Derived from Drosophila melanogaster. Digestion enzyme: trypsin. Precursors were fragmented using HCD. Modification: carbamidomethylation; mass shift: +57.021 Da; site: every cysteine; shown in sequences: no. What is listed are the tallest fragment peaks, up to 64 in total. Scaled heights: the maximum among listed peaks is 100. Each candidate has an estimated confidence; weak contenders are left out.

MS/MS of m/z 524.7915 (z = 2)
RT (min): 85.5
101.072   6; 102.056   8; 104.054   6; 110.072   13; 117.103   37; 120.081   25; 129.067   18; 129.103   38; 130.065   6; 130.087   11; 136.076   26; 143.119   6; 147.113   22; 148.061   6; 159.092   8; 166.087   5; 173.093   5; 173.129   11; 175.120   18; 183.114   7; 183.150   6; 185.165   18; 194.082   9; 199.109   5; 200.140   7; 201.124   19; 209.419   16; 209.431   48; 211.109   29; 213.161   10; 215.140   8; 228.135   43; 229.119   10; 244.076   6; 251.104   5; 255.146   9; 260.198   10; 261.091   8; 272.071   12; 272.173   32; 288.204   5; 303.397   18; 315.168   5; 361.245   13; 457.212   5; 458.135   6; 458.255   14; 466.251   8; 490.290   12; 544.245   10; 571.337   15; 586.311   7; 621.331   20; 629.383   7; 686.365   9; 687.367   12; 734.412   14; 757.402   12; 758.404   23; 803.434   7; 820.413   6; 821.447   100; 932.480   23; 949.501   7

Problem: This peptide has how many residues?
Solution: Residues: 9.

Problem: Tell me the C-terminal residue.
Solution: Lysine [K].

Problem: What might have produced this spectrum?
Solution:
#1 VQSLMETIK, 0.99

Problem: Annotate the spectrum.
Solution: y1 = 147.113, y2 = 260.198, y3 = 361.245, y4 = 490.290, y5 = 621.331, y6 = 734.412, y7 = 821.447, y8 = 949.501, b2 = 228.135, b3 = 315.168, y1-H2O = 129.103, y1-NH3 = 130.087, y7-H2O = 803.434, y8-NH3 = 932.480, y8-H2O^2 = 466.251, b2-NH3 = 211.109, a2 = 200.140, imm(Q) = 101.072, imm(E) = 102.056, imm(M) = 104.054

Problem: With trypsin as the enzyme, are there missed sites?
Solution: Missed cleavages: none.

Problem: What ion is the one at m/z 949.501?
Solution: At m/z 949.501: y8, corresponding to the last 8 residues (QSLMETIK), charge 1+.